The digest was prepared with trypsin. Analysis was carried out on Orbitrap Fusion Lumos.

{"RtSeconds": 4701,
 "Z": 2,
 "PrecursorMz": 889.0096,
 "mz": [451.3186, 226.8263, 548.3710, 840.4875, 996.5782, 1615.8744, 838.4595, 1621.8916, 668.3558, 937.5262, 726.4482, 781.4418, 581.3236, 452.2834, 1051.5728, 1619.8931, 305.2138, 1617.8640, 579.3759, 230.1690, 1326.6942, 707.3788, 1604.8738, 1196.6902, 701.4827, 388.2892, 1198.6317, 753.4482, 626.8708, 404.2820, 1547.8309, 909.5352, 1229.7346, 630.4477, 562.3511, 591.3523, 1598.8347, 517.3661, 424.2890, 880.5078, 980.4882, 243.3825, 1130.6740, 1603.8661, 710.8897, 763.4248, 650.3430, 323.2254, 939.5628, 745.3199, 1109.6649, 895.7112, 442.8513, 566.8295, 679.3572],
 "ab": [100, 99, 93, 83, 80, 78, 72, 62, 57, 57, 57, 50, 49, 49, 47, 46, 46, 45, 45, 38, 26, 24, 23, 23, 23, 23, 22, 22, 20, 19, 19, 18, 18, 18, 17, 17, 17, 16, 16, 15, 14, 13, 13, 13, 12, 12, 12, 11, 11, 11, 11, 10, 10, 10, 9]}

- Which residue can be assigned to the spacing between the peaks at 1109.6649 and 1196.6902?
  A gap of 87.0253 fits serine (S), residue mass 87.0320.

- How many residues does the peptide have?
  Peptide length = 10 residues.

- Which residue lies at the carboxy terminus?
  Lysine (K).

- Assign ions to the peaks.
  m/z 451.3186: y1
m/z 579.3759: y2
m/z 726.4482: y3
m/z 840.4875: y4
m/z 939.5628: y5
m/z 996.5782: y6
m/z 1109.6649: y7
m/z 1196.6902: y8
m/z 452.2834: b1
m/z 581.3236: b2
m/z 668.3558: b3
m/z 781.4418: b4
m/z 838.4595: b5
m/z 937.5262: b6
m/z 1051.5728: b7
m/z 1198.6317: b8
m/z 1326.6942: b9
m/z 562.3511: y2-NH3
m/z 650.3430: b3-H2O
m/z 763.4248: b4-H2O
m/z 424.2890: a1
m/z 753.4482: a4
m/z 909.5352: a6
m/z 305.2138: cleaved tag

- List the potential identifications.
  [TMTpro]-FESLGVNFQK[TMTpro] [very strong, 99%]

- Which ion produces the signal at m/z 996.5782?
  What appears at m/z 996.5782 is y6, namely the last 6 residues (GVNFQK), charge 1+.